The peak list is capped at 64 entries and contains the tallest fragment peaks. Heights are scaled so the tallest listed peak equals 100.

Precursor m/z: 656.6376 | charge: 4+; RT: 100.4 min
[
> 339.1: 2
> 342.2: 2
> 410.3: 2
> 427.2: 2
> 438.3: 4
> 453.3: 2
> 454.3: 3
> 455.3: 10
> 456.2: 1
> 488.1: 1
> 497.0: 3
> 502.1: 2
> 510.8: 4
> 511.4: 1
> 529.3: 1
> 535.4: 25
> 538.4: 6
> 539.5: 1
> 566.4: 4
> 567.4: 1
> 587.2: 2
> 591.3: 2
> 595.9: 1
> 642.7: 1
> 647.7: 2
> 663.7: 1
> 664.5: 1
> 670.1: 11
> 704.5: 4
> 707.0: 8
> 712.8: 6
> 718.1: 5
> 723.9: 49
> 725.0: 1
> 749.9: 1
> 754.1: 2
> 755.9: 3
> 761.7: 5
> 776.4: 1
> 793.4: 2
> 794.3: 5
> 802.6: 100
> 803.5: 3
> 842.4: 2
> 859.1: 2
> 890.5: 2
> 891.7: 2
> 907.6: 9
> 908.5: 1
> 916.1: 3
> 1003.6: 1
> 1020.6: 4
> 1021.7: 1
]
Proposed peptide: VGNALPLQNIPVGTVVHNIELK(+8.01)PGK(+8.01) (highly likely, 90%)
PTMs: a heavy SILAC label on K22 and a heavy SILAC label on K25
Calculated mass: 2622.5192 Da
Intensity explained: 65%
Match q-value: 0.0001
From protein: Large ribosomal subunit protein uL2 (rplB, A6QJ89)
Location: 126-150
Species: Staphylococcus aureus
Observed mass: 2622.521 Da
Interpreted peaks:
[
> 339.1: 2 <?>
> 342.2: 2 <?>
> 410.3: 2 <?>
> 427.2: 2 <?>
> 438.3: 4 <b5-NH3>
> 453.3: 2 <?>
> 454.3: 3 <?>
> 455.3: 10 <b5>
> 456.2: 1 <b5 13C>
> 488.1: 1 <?>
> 497.0: 3 <?>
> 502.1: 2 <?>
> 510.8: 4 <?>
> 511.4: 1 <?>
> 529.3: 1 <?>
> 535.4: 25 <y15^3+ or b6-NH3>
> 538.4: 6 <?>
> 539.5: 1 <?>
> 566.4: 4 <?>
> 567.4: 1 <?>
> 587.2: 2 <?>
> 591.3: 2 <?>
> 595.9: 1 <?>
> 642.7: 1 <?>
> 647.7: 2 <?>
> 663.7: 1 <?>
> 664.5: 1 <?>
> 670.1: 11 <?>
> 704.5: 4 <y13^2+>
> 707.0: 8 <?>
> 712.8: 6 <?>
> 718.1: 5 <?>
> 723.9: 49 <y20^3+>
> 725.0: 1 <?>
> 749.9: 1 <?>
> 754.1: 2 <?>
> 755.9: 3 <?>
> 761.7: 5 <?>
> 776.4: 1 <?>
> 793.4: 2 <?>
> 794.3: 5 <?>
> 802.6: 100 <y15^2+>
> 803.5: 3 <?>
> 842.4: 2 <?>
> 859.1: 2 <?>
> 890.5: 2 <?>
> 891.7: 2 <?>
> 907.6: 9 <b9>
> 908.5: 1 <b9 13C>
> 916.1: 3 <y17^2+>
> 1003.6: 1 <?>
> 1020.6: 4 <b10>
> 1021.7: 1 <b10 13C>
]

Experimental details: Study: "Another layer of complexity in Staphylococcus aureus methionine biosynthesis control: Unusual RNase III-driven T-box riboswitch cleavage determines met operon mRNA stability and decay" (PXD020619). Sampled organism(s): Staphylococcus aureus subsp. aureus str. Newman. The proteins underwent trypsin digestion. Peptides were fragmented with CID. MS2 resolution: low (0.5 m/z tolerance).